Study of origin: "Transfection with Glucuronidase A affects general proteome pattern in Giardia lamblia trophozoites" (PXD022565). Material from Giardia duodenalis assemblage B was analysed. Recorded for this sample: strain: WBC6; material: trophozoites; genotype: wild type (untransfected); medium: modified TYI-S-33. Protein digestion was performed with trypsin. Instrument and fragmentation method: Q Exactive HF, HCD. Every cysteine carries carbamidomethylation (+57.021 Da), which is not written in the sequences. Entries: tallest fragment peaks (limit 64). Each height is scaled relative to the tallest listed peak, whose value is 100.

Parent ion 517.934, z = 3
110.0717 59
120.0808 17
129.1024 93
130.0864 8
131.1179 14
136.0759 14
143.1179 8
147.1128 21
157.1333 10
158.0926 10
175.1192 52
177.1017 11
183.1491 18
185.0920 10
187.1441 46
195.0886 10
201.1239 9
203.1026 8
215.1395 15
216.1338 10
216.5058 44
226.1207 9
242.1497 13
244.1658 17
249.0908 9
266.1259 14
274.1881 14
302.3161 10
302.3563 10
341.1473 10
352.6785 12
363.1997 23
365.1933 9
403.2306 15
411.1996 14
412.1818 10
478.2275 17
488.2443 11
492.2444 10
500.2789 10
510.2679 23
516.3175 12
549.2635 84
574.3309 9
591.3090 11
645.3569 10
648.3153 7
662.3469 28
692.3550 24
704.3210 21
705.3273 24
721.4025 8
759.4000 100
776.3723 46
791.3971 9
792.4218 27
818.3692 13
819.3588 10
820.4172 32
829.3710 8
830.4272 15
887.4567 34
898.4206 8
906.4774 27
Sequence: QGTAAVHGAPLGESTR
Chance of being right: 0.99
Formula: C64H106N22O23 | Cleavages seen: 7 of 15 | Protein match: Transketolase (QR46_3322, A0A132NRR6) | Residues: 254-269 | Precursor neutral mass: 1550.780 Da | Residues whose order the peaks leave open: Q1-H7, G8-A9, S14-T15
Peak assignments: y1 at 175.1192 | y3 at 363.1997 | y4 at 492.2444 | y5 at 549.2635 | y6 at 662.3469 | y7 at 759.4000 | y9 at 887.4567 | b4-NH3 at 341.1473 | b5-H2O at 411.1996 | b5-NH3 at 412.1818 | b6-H2O at 510.2679 | b7-NH3 at 648.3153 | b8-NH3 at 705.3273 | b8-H2O++ at 352.6785 | b9-NH3 at 776.3723 | a2 at 158.0926 | internal-HG at 195.0886 | internal-GAP at 226.1207 | internal-AAV at 242.1497 | internal-HGA at 266.1259 | internal-AVHG at 365.1933 | imm(H) at 110.0717